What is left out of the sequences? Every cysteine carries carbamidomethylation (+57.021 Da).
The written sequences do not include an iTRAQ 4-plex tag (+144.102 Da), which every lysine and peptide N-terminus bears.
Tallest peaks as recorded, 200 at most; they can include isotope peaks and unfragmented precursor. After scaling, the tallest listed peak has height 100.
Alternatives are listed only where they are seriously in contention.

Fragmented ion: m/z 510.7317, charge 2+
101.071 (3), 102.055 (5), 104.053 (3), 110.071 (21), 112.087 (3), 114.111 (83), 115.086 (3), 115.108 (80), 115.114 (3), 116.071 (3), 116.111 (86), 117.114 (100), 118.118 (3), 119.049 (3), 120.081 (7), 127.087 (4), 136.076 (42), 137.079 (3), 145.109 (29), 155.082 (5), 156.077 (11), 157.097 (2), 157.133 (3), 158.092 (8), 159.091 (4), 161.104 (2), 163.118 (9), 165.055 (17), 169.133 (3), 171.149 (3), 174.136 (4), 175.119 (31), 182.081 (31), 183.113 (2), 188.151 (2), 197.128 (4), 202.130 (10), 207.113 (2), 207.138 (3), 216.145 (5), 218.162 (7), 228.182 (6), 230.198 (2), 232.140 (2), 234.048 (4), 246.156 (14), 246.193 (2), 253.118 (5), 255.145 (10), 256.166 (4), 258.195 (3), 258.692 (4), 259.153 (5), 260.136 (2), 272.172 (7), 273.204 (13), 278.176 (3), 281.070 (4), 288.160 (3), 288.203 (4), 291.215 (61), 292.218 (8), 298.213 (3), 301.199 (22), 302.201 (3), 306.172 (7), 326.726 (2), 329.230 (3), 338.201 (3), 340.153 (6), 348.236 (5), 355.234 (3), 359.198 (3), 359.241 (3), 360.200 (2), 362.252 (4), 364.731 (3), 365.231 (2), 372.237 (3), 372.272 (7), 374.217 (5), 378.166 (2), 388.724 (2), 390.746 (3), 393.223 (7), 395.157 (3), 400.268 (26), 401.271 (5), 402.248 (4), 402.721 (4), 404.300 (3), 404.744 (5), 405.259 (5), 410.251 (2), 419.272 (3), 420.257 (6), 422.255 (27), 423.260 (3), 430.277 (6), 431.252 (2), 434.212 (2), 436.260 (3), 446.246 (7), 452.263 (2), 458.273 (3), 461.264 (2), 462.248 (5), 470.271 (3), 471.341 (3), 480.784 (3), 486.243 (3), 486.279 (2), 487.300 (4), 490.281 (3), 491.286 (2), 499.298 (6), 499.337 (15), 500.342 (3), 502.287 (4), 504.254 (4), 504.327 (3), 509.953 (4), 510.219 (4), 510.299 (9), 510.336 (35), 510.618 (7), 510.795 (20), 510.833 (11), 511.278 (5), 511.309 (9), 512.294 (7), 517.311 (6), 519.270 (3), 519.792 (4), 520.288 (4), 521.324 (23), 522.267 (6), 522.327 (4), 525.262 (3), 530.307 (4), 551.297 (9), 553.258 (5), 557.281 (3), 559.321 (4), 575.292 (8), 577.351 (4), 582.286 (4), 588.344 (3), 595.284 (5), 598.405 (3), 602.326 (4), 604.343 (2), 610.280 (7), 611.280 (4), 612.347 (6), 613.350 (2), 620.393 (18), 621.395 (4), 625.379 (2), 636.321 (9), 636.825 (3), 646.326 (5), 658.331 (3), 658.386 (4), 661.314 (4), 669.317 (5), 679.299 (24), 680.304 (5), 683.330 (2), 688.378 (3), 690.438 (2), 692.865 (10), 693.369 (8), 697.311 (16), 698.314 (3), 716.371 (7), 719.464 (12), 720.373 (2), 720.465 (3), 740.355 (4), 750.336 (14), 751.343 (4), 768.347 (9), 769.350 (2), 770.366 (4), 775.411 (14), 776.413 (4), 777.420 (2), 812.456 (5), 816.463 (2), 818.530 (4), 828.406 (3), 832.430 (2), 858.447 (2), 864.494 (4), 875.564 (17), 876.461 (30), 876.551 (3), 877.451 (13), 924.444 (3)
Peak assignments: y1 182.08; y2 253.12; b1 246.16; b2 393.22; b3 553.26; b4 610.28; b5 697.31; b6 768.35; b5-H2O 679.30; b6-H2O 750.34; a1 218.16; a3 525.26; a4 582.29; a5 669.32; a6 740.36; imm F 120.08; imm Y 136.08; tag ion 145.11; reporter ion 114.11; reporter ion 115.11; reporter ion 115.11; reporter ion 116.11; reporter ion 117.11; reporter ion isotope 118.12; imm Y isotope 137.08; b4 isotope 611.28; b5-H2O isotope 680.30; b5 isotope 698.31; b6-H2O isotope 751.34; b6 isotope 769.35
Peptide: TFCGSAAY, high
Molecular formula: C42[13C]3H65N10[15N]O14S
Theoretical neutral mass: 1019.4504 Da
Error: -1.5 ppm
Cleavages seen: 7 of 7
Observed mass: 1019.449 Da
Order not fixed by the main ion series: none

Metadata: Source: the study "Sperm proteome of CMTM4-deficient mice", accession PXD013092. Source organism: Mus musculus. Sample details: material: sperm; itraq mix: Cmtm4 knockout and wild type. Enzymatic digestion was performed using trypsin. The instrument in this experiment was Q Exactive.